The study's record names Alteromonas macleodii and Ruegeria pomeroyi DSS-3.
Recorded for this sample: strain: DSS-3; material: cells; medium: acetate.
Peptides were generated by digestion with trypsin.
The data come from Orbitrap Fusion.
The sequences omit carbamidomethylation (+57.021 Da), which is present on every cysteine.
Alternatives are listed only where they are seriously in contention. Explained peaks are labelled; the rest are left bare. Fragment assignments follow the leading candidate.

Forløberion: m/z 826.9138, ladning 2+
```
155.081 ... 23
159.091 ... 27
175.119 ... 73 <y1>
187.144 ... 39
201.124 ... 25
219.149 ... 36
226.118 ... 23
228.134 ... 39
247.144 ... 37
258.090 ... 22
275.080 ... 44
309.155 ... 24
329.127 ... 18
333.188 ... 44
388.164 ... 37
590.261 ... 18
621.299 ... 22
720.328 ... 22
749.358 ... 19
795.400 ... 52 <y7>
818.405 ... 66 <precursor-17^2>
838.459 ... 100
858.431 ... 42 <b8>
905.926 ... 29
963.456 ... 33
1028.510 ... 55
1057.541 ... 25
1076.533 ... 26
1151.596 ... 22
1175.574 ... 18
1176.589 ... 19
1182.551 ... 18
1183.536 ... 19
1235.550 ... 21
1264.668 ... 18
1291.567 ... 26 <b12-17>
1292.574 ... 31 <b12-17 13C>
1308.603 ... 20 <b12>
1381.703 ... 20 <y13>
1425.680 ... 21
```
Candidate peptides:
  RDLGSLTDAYSEVAR	very likely, 90%
Precursor error: -2.1 ppm; Matched intensity: 26%; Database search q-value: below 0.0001; Protein match: Phosphoribosylaminoimidazole-succinocarboxamide synthase (purC, Q5LS81); Protein positions: 220-234; Species: Ruegeria pomeroyi; Measured neutral mass: 1651.813 Da